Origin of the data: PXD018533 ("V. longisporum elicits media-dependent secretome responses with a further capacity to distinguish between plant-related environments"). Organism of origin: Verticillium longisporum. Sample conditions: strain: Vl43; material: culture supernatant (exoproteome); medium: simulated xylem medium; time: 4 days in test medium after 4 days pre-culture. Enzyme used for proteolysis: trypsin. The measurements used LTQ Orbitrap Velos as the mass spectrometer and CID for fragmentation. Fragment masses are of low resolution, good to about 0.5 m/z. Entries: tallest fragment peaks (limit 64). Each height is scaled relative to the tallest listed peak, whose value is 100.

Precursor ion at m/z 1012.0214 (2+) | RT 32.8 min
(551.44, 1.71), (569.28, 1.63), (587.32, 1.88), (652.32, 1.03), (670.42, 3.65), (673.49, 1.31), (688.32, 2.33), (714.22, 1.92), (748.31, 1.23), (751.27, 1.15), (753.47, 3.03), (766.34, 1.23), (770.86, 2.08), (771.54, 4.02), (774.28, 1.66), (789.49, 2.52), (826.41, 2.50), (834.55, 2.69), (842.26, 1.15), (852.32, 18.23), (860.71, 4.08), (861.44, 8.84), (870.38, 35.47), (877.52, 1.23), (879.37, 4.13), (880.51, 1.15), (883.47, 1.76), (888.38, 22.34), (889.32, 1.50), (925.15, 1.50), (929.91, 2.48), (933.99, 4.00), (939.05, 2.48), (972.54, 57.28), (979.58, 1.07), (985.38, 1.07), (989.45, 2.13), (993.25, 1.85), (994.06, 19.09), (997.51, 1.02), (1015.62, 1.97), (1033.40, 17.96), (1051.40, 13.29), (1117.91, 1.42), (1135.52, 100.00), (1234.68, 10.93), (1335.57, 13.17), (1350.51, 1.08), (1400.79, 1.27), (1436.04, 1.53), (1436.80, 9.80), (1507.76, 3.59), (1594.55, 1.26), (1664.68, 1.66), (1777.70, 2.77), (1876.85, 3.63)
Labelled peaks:
670.42,b(9)-H2O
688.32,b(9)
771.54,b(10)-H2O
826.41,y(16)^2+
870.38,b(11)-H2O
888.38,b(11)
889.32,b(11) 13C
933.99,y(19)^2+
972.54,y(9)
1033.40,b(12)-H2O
1051.40,b(12)
1135.52,y(10)
1234.68,y(11)
1335.57,y(12)
1436.80,y(13)
1777.70,b(19)
1876.85,b(20)
Peptide candidates:
  GVTGGGSATTVYPTTNAELVK, probability 0.99
Modified residues: none
Molecular formula: C87H143N23O32
Theoretical neutral mass: 2022.0269 Da
Precursor error: +0.6 ppm
Share of listed intensity explained: 73%
Precursor neutral mass: 2022.028 Da